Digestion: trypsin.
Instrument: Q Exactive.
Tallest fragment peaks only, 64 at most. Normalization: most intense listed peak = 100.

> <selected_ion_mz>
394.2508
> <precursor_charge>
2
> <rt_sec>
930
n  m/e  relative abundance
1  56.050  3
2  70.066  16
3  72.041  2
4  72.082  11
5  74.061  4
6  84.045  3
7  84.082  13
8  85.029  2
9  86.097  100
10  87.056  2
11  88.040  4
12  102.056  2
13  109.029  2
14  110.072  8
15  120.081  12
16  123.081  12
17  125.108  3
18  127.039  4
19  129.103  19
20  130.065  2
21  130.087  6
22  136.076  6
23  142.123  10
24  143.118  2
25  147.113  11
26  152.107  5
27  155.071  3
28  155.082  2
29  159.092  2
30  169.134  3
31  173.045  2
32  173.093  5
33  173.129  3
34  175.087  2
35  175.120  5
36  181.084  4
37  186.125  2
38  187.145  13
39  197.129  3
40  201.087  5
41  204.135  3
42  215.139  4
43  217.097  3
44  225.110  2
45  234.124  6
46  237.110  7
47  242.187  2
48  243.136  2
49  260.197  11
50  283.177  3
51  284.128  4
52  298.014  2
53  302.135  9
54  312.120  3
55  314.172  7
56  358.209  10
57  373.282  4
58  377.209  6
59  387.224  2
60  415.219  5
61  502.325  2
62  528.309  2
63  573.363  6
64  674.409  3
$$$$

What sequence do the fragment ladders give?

Precursor (2+) at m/z 394.2508: neutral mass 786.487 Da.

From a start of water plus a proton (19.018), the y ions read from the C-terminal end:
y1 147.113: +128.095 = K
y2 260.197: +113.084 = L/I
y3 373.282: +113.085 = L/I
y4 502.325: +129.043 = E
y5 573.363: +71.038 = A
y6 674.409: +101.046 = T
Subtract the last y ion from the whole peptide (MH+): 113.09 = L/I

From the N-terminus, the b series, with one proton (1.007) as its origin:
b2 215.139: +214.132 = possibly L/I + T (order not shown)
b4 415.219: +200.080 = possibly A + E, or C + P (order not shown)
b5 528.309: +113.090 = L/I
MH+ - H2O - last b ion: 241.17 = possibly K + L/I (order not shown)

The peptide matched here is LTAEILK; its mass is calculated as 786.485 Da. The steps do not tell L from I, so the letters chosen there are not shown by the ladders.

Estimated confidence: 99%
Assignments:
imm(T) 74.06
imm(E-H2O) 84.05
imm(K-NH3) 84.08
imm(L/I) 86.10
imm(E) 102.06
y1-H2O 129.10
y1-NH3 130.09
y1 147.11
a2 187.15
b2-H2O 197.13
b2 215.14
y2-H2O 242.19
y2 260.20
int(TAE) 302.14
int(AEI) 314.17
y3 373.28
a4 387.22
b4 415.22
y4 502.33
b5 528.31
y5 573.36
y6 674.41